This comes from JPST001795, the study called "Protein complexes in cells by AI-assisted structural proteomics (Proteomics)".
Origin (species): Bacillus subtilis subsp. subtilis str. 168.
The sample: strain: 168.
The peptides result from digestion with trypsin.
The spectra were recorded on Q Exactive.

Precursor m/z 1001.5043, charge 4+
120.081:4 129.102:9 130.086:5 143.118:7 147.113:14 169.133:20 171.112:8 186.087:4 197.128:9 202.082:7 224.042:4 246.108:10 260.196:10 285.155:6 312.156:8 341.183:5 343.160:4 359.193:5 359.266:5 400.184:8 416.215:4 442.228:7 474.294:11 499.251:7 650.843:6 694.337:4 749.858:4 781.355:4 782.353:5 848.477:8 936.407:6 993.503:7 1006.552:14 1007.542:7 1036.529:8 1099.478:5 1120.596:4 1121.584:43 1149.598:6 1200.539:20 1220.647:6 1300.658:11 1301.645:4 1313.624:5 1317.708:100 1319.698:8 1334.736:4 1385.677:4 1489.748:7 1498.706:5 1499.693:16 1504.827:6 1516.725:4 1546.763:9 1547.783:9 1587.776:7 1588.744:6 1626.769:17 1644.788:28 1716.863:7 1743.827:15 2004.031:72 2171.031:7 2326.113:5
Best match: SGTLTYEAVHQLSEAGVGQSTAVGIGGDPVN[+0.9840]GTNFIDVLK [0.98]
Modifications: deamidation on N31
Chemical formula: C174H276N46O62
Intensity explained: 69%
Source protein: Succinate--CoA ligase [ADP-forming] subunit alpha (sucD, P80865)
Position in protein: 154-193
Taxon: Bacillus subtilis
Measured neutral mass: 4001.988 Da
Stretches of unproven order: S1-T3, T5-L12, G18-V23, G24-I25, G27-D28, G32-T33, N34-I36
Assignments:
m/z 120.081: imm. F
m/z 129.102: y1-H2O
m/z 130.086: y1-NH3
m/z 143.118: int(AV-CO)
m/z 147.113: y1
m/z 169.133: int(PV-CO)
m/z 171.112: int(AV)
m/z 186.087: int(GQ)
m/z 197.128: int(PV)
m/z 246.108: b3
m/z 260.196: y2
m/z 285.155: int(VGQ)
m/z 312.156: int(DPV)
m/z 341.183: b4-H2O
m/z 343.160: int(IGGD)
m/z 359.193: b4
m/z 359.266: y3
m/z 442.228: b5-H2O
m/z 474.294: y4
m/z 650.843: b12++
m/z 694.337: b13++
m/z 749.858: b14-H2O++
m/z 848.477: y7
m/z 1006.552: y9
m/z 1121.584: y10
m/z 1220.647: y11
m/z 1300.658: b12
m/z 1317.708: y12
m/z 1489.748: y14
m/z 1498.706: b14-H2O
m/z 1499.693: b14-NH3
m/z 1516.725: b14
m/z 1546.763: y15
m/z 1587.776: b15
m/z 1626.769: b16-H2O
m/z 1644.788: b16
m/z 1716.863: y17
m/z 1743.827: b17
m/z 2171.031: b22-NH3
m/z 2326.113: b24-H2O